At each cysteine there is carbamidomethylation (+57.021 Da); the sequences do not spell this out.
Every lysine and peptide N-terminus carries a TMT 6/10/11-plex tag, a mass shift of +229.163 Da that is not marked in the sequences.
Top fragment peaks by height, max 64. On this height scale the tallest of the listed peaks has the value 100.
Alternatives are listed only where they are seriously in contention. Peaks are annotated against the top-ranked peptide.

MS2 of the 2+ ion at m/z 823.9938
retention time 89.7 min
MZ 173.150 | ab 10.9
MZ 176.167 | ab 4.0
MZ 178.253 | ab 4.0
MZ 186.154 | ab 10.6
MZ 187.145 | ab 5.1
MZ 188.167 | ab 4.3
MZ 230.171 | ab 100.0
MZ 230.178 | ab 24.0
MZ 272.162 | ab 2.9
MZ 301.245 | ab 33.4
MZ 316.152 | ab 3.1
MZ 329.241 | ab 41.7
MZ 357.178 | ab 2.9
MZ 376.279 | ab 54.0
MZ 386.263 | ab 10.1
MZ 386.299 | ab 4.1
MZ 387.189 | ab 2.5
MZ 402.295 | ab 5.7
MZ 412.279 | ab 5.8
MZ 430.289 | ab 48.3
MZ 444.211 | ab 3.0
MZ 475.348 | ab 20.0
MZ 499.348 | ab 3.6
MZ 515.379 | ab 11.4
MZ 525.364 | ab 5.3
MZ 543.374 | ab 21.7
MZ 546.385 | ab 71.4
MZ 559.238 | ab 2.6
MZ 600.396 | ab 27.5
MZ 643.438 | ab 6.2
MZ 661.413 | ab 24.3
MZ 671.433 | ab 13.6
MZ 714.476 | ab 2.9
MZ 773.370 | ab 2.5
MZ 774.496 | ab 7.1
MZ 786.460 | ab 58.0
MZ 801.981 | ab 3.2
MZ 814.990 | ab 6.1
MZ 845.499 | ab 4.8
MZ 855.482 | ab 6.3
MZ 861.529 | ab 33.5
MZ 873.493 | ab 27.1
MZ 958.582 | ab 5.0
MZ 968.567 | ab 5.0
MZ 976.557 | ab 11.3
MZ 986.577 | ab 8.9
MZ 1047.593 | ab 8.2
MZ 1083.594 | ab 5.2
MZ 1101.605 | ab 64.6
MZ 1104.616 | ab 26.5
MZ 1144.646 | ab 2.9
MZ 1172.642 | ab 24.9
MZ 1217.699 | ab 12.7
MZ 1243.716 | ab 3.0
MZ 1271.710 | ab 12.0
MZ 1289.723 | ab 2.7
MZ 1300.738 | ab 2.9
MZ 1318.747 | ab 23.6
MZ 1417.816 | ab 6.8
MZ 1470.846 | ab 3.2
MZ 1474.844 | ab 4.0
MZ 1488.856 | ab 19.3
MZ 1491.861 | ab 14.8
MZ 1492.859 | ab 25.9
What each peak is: 376.28 = y1 +K | 475.35 = y2 +V | 546.39 = y3 +A | 661.41 = y4 +D | 774.50 = y5 +I | 861.53 = y6 +S | 976.56 = y7 +D | 1047.59 = y8 +A | 1104.62 = y9 +G | 1217.70 = y10 +L | 1318.75 = y11 +T | 329.24 = b1 +V | 430.29 = b2 +T | 543.37 = b3 +L | 600.40 = b4 +G | 671.43 = b5 +A | 786.46 = b6 +D | 873.49 = b7 +S | 986.58 = b8 +I | 1101.61 = b9 +D | 1172.64 = b10 +A | 1271.71 = b11 +V | 1300.74 = y11-H2O | 412.28 = b2-H2O | 525.36 = b3-H2O | 855.48 = b7-H2O | 968.57 = b8-H2O | 1083.59 = b9-H2O | 301.25 = a1 | 402.30 = a2 | 515.38 = a3 | 643.44 = a5 | 845.50 = a7 | 958.58 = a8 | 1144.65 = a10 | 1243.72 = a11 | 814.99 = prec-H2O^2 | 272.16 = TLG internal | 316.15 = DSI internal | 357.18 = LGAD internal | 387.19 = ADSI internal | 230.17 = tag ion
Matches:
#1 VTLGADSIDAVK	0.99
Modifications: only the fixed ones
Chemical formula: C67[13C]8H129N15[15N]2O23
Theoretical neutral mass: 1645.9656 Da
Error: +4.5 ppm
Explained intensity: 83%
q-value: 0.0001
Taxon: Desulfitobacterium hafniense
Measured neutral mass: 1645.973 Da
Order taken from the database: none

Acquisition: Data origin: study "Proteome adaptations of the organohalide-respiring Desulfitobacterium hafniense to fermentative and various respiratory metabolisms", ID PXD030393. Sample origin: Desulfitobacterium hafniense DCB-2. The sample: strain: DCB-2; material: cells; extract: OFF-Gel peptide fraction; fraction: 01. Protease used: trypsin. Note that the data were acquired on Orbitrap Fusion Lumos with HCD fragmentation.